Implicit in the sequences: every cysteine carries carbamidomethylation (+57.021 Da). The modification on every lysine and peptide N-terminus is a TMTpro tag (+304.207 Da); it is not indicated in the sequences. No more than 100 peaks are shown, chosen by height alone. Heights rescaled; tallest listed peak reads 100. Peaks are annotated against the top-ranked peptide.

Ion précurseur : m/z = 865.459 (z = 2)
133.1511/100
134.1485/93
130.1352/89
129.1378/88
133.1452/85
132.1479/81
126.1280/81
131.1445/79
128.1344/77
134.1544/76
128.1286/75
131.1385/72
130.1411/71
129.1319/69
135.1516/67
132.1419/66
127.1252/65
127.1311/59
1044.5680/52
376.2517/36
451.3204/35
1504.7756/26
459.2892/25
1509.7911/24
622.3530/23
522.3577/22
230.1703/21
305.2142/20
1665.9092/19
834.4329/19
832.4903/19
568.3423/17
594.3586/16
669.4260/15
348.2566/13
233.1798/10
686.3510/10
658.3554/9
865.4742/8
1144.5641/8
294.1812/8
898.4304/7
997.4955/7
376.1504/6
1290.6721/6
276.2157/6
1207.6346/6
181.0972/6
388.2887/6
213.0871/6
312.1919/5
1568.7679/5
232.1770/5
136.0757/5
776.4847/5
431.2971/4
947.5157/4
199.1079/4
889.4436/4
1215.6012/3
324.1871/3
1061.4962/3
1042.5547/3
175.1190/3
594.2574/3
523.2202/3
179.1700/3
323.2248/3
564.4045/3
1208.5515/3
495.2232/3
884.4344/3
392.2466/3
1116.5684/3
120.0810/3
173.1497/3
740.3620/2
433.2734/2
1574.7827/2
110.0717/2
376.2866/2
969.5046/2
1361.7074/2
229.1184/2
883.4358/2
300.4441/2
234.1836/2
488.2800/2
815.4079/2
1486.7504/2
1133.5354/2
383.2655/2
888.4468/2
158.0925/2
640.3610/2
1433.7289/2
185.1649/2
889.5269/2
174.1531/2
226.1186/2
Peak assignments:
- y_1, 451.3204
- y_2, 522.3577
- y_3, 669.4260
- y_4, 832.4903
- y_5, 947.5157
- y_6, 1044.5680
- y_7, 1207.6346
- b_1, 376.2517
- b_3, 686.3510
- b_5, 898.4304
- b_6, 1061.4962
- y_8-CH4SO, 1290.6721
- b_2-CH4SO, 459.2892
- b_3-CH4SO, 622.3530
- b_5-CH4SO, 834.4329
- b_6-CH4SO, 997.4955
- b_7-CH4SO, 1144.5641
- b_8-CH4SO, 1215.6012
- a_1, 348.2566
- a_3, 658.3554
- internal YPD, 376.1504
- internal PDYF, 523.2202
- internal PDYFA, 594.2574
- imm F, 120.0810
- imm Y, 136.0757
- intact tag, 305.2142
- reporter, 126.1280
- reporter, 127.1252
- reporter, 127.1311
- reporter, 128.1286
- reporter, 128.1344
- reporter, 129.1319
- reporter, 129.1378
- reporter, 130.1352
- reporter, 130.1411
- reporter, 131.1385
- reporter, 131.1445
- reporter, 132.1419
- reporter, 132.1479
- reporter, 133.1452
- reporter, 133.1511
- reporter, 134.1485
- reporter, 134.1544
- reporter, 135.1516
Peptide matches: {"AM[Oxidation]YPDYFAK": "99%"}
PTMs: oxidation on M2; Monoisotopic mass: 1728.9042 Da; Explained intensity: 86%; Protein: NADH dehydrogenase [ubiquinone] 1 beta subcomplex subunit 9 (NDUFB9, Q9Y6M9); Taxon: Homo sapiens; Residues whose order the peaks leave open: none

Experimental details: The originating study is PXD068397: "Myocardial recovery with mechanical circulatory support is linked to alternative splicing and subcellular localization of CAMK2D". This sample is of Homo sapiens origin. The protease here was trypsin. The mass spectrometer used for acquisition was Q Exactive HF-X. Multiply charged fragments may be listed at their singly charged m/z, since the data were charge-deconvoluted.